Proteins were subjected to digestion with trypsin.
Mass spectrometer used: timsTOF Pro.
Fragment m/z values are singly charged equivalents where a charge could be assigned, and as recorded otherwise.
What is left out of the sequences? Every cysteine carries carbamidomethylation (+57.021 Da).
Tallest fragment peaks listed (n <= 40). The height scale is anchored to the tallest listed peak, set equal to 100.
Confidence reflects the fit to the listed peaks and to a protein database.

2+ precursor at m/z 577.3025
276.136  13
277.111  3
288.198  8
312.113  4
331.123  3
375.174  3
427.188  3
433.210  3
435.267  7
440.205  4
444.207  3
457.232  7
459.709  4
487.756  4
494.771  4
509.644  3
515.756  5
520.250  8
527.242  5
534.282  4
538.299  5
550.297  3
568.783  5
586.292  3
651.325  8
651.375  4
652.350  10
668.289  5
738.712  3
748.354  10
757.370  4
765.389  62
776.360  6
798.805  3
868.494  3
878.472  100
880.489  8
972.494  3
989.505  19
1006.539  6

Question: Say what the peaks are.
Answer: b2 (276.14); y2 (288.20); internal NTD (331.12); y3 (435.27); internal LNTD (444.21); y8-H2O++ (494.77); y4 (550.30); prec-NH3++ (568.78); b5-H2O (586.29); y6-NH3 (748.35); y6 (765.39); y7 (878.47); y8-NH3 (989.51); y8 (1006.54)

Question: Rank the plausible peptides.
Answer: FQLNTDFLR [99%]

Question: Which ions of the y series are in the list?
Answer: y2, y3, y4, y6, y7 and y8.

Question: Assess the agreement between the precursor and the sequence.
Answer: The theoretical m/z is 577.3037, which gives an error of -2.0 ppm.

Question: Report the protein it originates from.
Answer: Bactericidal permeability-increasing protein (Bpi, Q67E05), residues 317 to 325.